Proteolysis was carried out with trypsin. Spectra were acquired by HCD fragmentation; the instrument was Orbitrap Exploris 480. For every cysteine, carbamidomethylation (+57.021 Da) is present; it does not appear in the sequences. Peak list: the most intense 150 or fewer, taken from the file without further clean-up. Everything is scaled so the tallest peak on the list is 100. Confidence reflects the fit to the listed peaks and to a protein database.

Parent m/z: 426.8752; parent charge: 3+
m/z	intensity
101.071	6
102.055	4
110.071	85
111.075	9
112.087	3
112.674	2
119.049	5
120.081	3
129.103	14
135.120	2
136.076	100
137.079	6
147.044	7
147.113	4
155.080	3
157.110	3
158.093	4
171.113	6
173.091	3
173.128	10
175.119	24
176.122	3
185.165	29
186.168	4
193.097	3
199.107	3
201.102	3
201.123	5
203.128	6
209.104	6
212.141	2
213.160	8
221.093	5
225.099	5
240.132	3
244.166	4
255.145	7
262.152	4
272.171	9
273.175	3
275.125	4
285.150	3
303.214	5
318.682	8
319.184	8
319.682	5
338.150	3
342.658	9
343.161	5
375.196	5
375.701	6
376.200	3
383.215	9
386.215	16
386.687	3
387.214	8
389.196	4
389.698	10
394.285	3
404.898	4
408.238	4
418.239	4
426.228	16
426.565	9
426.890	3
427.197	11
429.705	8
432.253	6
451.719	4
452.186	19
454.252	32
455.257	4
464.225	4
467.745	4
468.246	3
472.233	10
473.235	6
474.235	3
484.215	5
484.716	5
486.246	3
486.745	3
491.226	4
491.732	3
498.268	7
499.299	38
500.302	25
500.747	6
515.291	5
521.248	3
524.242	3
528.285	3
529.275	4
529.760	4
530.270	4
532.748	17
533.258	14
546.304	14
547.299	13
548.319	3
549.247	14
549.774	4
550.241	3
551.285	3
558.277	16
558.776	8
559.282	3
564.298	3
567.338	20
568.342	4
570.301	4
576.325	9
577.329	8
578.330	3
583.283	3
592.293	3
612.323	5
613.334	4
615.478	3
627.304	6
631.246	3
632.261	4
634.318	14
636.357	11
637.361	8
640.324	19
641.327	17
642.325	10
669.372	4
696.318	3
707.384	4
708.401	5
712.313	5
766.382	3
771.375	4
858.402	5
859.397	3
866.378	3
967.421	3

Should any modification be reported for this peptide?
No modifications to list.

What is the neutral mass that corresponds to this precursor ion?
Evaluating 3 × (m/z − 1.00728) gives 1277.604 Da.

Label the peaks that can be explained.
| m/z | ion |
|---|---|
| 175.119 | y1+ +R |
| 418.239 | y4+ +AAT |
| 533.258 | y5+ +D |
| 634.318 | y6+ +T |
| 771.375 | y7+ +H |
| 858.402 | y8+ +S |
| 429.705 | y8++ |
| 486.246 | y9++ +L |
| 529.760 | y10++ +S |
| 558.277 | y11++ +G |
| 221.093 | b2+ +YG |
| 157.110 | y1-H2O+ |
| 158.093 | y1-NH3+ |
| 521.248 | y10-NH3++ |
| 193.097 | a2+ |
| 110.071 | imm H |
| 112.087 | imm R-NH3 |
| 136.076 | imm Y |
| 111.075 | imm H 13C |
| 137.079 | imm Y 13C |
| 176.122 | y1+ 13C |
| 486.745 | y9++ 13C |
| 558.776 | y11++ 13C |
| 559.282 | y11++ 13C2 |

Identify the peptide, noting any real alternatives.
{"YGSLSHTDAATR": "99%"}
Probably mixed in: RPM(+15.99)APAHLNPR, 3+, precursor 425.90. Ions: y2+ 272.171, y3+ 386.215, b4+ 472.233, y4+ 499.299, y5+ 636.357, b6+ 640.324